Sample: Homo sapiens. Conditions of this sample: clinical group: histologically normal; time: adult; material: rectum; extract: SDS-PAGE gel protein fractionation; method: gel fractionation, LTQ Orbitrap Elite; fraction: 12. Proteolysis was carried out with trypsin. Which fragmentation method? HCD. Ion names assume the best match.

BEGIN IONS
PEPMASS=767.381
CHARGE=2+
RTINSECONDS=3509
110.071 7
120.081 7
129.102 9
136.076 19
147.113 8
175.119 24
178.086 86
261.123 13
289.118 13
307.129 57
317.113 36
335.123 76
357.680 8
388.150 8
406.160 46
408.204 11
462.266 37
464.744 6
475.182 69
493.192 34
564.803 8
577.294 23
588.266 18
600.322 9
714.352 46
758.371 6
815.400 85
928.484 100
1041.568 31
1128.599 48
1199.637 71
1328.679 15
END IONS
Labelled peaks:
175.12  y1 +R
462.27  y4 +SSI
577.29  y5 +D
714.35  y6 +H
357.68  y6²⁺
815.40  y7 +T
408.20  y7²⁺
928.48  y8 +L
464.74  y8²⁺
1041.57  y9 +I
1128.60  y10 +S
564.80  y10²⁺
1199.64  y11 +A
600.32  y11²⁺
1328.68  y12 +E
335.12  b2 +(ac)-YE
406.16  b3 +A
493.19  b4 +S
317.11  b2-H2O
388.15  b3-H2O
475.18  b4-H2O
588.27  b5-H2O
178.09  a1
307.13  a2
758.37  precursor-H2O²⁺
110.07  immonium H
136.08  immonium Y
Best hit: (ac)-YEASILTHDSSIR - confident, 99%
Modifications: acetylation on the N-terminus; Share of listed intensity explained: 95%; Protein: Fibrinogen gamma chain (FGG, P02679); Species: Homo sapiens; Order taken from the database: S10-I12